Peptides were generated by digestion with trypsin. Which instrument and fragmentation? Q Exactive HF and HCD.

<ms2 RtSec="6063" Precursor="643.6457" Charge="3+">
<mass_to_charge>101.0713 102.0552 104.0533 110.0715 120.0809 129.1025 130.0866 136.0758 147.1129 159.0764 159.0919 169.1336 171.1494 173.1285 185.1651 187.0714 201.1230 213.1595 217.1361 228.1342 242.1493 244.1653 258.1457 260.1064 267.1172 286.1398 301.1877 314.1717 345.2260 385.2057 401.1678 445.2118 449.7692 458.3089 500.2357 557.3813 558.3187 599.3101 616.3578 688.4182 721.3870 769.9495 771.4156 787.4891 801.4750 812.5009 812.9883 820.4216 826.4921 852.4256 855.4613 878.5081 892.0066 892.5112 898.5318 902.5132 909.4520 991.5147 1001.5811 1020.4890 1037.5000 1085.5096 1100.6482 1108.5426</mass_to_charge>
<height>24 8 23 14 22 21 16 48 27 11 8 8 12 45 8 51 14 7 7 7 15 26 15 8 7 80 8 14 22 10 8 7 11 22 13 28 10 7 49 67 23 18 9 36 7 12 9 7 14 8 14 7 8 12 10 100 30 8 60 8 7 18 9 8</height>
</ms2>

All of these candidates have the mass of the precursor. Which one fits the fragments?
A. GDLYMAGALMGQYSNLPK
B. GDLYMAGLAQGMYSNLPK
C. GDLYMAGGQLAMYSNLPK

Answer: B

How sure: very high, 99%
Fragment annotation: 101.0713 [imm Q], 104.0533 [imm M], 129.1025 [y1-H2O], 130.0866 [y1-NH3], 136.0758 [imm Y], 147.1129 [y1], 242.1493 [int. AGL], 244.1653 [y2], 258.1457 [a3], 260.1064 [int. MAG], 286.1398 [b3], 558.3187 [y5], 721.3870 [y6], 852.4256 [y7], 909.4520 [y8], 1020.4890 [b10], 1037.5000 [y9], 1108.5426 [y10]
Probably co-isolated: GEVVDVMVIGRL, charge 2, m/z 643.86; its peaks: 187.0714 [b2], 345.2260 [y3], 385.2057 [b4], 458.3089 [y4], 500.2357 [b5], 688.4182 [y6], 787.4891 [y7], 902.5132 [y8], 1001.5811 [y9], 1100.6482 [y10]